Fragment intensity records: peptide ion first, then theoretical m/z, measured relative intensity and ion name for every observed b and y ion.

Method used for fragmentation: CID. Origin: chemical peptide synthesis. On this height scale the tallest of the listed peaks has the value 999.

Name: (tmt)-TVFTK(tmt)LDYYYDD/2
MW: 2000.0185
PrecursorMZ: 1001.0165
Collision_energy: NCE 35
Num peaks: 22
331.218 30 b1+
412.135 20 y3+
430.286 40 b2+
575.198 70 y4+
577.355 40 b3+
632.389 999 b7++
678.402 20 b4+
713.921 250 b8++
738.262 10 y5+
786.377 20 y10++
795.453 390 b9++
835.911 20 y11++
876.984 220 b10++
934.498 799 b11++
1035.660 30 b5+
1148.744 20 b6+
1263.771 70 b7+
1323.631 20 y8+
1424.678 30 y9+
1426.835 20 b8+
1571.747 30 y10+
1670.815 20 y11+

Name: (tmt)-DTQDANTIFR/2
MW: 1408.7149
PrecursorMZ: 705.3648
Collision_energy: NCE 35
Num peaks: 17
322.187 30 y2+
345.197 150 b1+
435.271 20 y3+
446.245 50 b2+
536.319 40 y4+
574.303 60 b3+
650.362 30 y5+
689.330 989 b4+
721.399 999 y6+
760.367 70 b5+
836.426 70 y7+
874.410 70 b6+
964.485 60 y8+
975.458 130 b7+
1065.532 230 y9+
1088.542 120 b8+
1235.611 110 b9+

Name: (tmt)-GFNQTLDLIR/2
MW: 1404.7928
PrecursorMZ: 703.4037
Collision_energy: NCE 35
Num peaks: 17
287.192 30 b1+
288.203 10 y2+
401.287 549 y3+
434.260 50 b2+
516.314 40 y4+
548.303 70 b3+
629.398 20 y5+
676.362 120 b4+
730.446 50 y6+
777.409 100 b5+
858.504 40 y7+
890.493 80 b6+
972.547 70 y8+
1005.520 999 b7+
1118.604 190 b8+
1119.616 50 y9+
1231.688 140 b9+

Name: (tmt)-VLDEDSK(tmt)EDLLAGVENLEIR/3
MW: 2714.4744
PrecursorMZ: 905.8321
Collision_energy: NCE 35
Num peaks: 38
288.203 30 y2+
329.239 40 b1+
417.246 10 y3+
442.323 50 b2+
530.330 20 y4+
557.350 290 b3+
623.358 40 b7++
644.373 100 y5+
686.392 40 b4+
687.879 130 b8++
745.393 999 b9++
773.415 70 y6+
801.419 599 b5+
858.477 210 b11++
872.484 40 y7+
888.451 50 b6+
893.996 270 b12++
914.523 30 y14++
922.506 170 b13++
929.505 240 y8+
958.039 789 y15++
972.041 120 b14++
1000.542 240 y9+
1015.552 70 y16++
1036.562 70 b15++
1080.073 390 y17++
1093.583 80 b16++
1113.626 100 y10+
1137.587 80 y18++
1150.125 40 b17++
1194.129 230 y19++
1214.647 210 b18++
1226.710 390 y11+
1245.709 10 b7+
1271.189 120 b19++
1341.737 60 y12+
1470.780 30 y13+
1489.779 20 b9+

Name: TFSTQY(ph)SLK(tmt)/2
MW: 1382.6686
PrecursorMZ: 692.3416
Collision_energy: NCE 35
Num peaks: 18
249.123 100 b2+
336.155 30 b3+
376.276 999 y1+
437.203 30 b4+
474.244 230 y5++
489.360 270 y2+
524.768 559 y6++
565.262 130 b5+
568.284 879 y7++
576.392 659 y3+
641.818 120 y8++
808.291 140 b6+
819.422 709 y4+
895.323 80 b7+
947.480 100 y5+
1008.407 260 b8+
1048.528 200 y6+
1135.560 180 y7+

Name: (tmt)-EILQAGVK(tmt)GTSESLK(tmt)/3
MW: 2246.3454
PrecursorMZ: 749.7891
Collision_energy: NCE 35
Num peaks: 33
359.213 549 b1+
376.276 360 y1+
472.297 519 b2+
489.360 180 y2+
576.392 509 y3+
585.381 480 b3+
649.416 859 b8++
654.400 639 y8++
677.927 290 b9++
703.935 250 y9++
705.434 270 y4+
713.440 629 b4+
728.450 609 b10++
732.445 290 y10++
767.964 619 y11++
771.966 120 b11++
784.477 340 b5+
792.466 350 y5+
831.993 569 y12++
836.488 639 b12++
841.498 240 b6+
880.004 320 b13++
888.535 979 y13++
893.514 180 y6+
936.546 380 b14++
940.567 280 b7+
945.077 999 y14++
950.536 729 y7+
1297.824 30 b8+
1307.793 120 y8+
1354.846 10 b9+
1463.883 40 y10+
1534.921 40 y11+

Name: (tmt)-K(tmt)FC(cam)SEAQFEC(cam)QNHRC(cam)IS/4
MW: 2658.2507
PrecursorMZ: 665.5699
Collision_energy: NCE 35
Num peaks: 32
294.218 105 b1++
336.666 53 y5++
367.752 53 b2++
393.687 53 y6++
447.767 158 b3++
491.283 105 b4++
517.226 105 y12+++
535.266 526 y4+
537.732 315 y8++
555.805 841 b5++
560.240 53 y13+++
587.428 210 b1+
591.323 683 b6++
602.253 210 y9++
655.352 894 b7++
672.325 210 y5+
709.005 579 b13+++
728.887 946 b8++
734.497 53 b2+
761.038 631 b14+++
775.335 158 y12++
786.368 473 y6+
793.408 999 b9++
814.382 368 b15+++
839.857 105 y13++
852.077 158 b16+++
873.423 368 b10++
883.373 105 y14++
914.426 158 y7+
937.453 210 b11++
994.474 263 b12++
1074.457 158 y8+

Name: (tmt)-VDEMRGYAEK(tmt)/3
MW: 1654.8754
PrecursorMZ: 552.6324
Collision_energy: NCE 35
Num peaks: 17
329.239 30 b1+
376.276 140 y1+
430.729 110 b5++
444.266 340 b2+
459.239 20 b6++
476.774 20 y6++
505.318 100 y2+
540.771 50 b7++
542.295 999 y7++
573.308 390 b3+
576.355 150 y3+
606.816 420 y8++
640.811 90 b9++
664.329 70 y9++
704.349 50 b4+
739.419 30 y4+
796.440 140 y5+

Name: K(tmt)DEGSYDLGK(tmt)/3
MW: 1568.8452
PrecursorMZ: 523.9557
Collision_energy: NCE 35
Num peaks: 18
273.694 20 y3++
331.208 10 y4++
373.698 10 b5++
376.276 130 y1+
412.739 40 y5++
433.297 639 y2+
455.229 100 b6++
456.255 20 y6++
473.292 20 b2+
484.766 10 y7++
512.743 240 b7++
546.381 130 y3+
569.285 999 b8++
597.796 180 b9++
602.335 10 b3+
661.408 100 y4+
746.388 30 b5+
1024.479 10 b7+

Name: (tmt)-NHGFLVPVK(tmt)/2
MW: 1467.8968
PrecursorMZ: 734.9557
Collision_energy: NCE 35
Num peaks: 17
343.185 10 b4++
344.213 100 b1+
376.276 230 y1+
475.344 20 y2+
481.272 80 b2+
538.294 110 b3+
563.353 20 y8++
572.397 999 y3+
671.465 210 y4+
685.362 120 b4+
784.549 130 y5+
798.446 280 b5+
897.514 619 b6+
931.618 80 y6+
988.639 180 y7+
1093.636 50 b8+
1125.698 50 y8+